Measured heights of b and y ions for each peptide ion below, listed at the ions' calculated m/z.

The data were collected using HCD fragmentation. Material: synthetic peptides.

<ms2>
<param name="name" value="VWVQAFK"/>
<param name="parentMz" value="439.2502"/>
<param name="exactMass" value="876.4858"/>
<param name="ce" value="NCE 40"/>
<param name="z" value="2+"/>
<MZ>147.113 286.155 294.181 365.218 385.223 493.277 592.345 778.425</MZ>
<intensity>819 639 999 889 10 330 799 220</intensity>
<ann>"y1" "b2" "y2" "y3" "b3" "y4" "y5" "y6"</ann>
</ms2>

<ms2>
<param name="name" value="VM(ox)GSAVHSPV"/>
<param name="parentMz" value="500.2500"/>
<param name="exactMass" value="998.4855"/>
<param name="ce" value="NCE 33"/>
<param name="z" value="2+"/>
<MZ>118.086 215.139 247.111 302.171 304.133 349.668 393.184 439.230 441.711 450.716 462.202 538.298 561.270 609.336 696.367 698.329 753.389 785.361 882.414 900.424</MZ>
<intensity>20 999 170 220 40 90 40 190 60 70 60 50 50 50 60 80 380 90 40 130</intensity>
<ann>"y1" "y2" "b2" "y3" "b3" "b7++" "b8++" "y4" "b9++" "y9++" "b5" "y5" "b6" "y6" "y7" "b7" "y8" "b8" "b9" "y9"</ann>
</ms2>

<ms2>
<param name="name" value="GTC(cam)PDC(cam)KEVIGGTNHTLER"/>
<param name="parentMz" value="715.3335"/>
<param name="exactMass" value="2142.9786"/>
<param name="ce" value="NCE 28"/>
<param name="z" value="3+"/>
<MZ>159.076 175.119 304.162 319.107 328.180 385.201 417.246 435.725 464.236 474.681 492.746 518.293 524.215 549.289 580.757 598.823 655.352 727.392 769.395 807.407 813.854 864.920 870.443 913.447 927.464 948.355 984.486 993.462 1047.423 1097.570 1160.507 1196.638 1217.529</MZ>
<intensity>50 90 10 70 60 20 20 20 80 50 190 80 60 130 20 40 70 20 90 120 20 70 40 999 70 70 360 140 130 120 20 20 10</intensity>
<ann>"b2" "y1" "y2" "b3" "y5++" "y6++" "y3" "y7++" "y8++" "b8++" "y9++" "y4" "b9++" "y10++" "b10++" "y11++" "y5" "y13++" "y6" "y14++" "b15++" "y15++" "y7" "y16++" "y8" "b8" "y9" "y17++" "b9" "y10" "b10" "y11" "b11"</ann>
</ms2>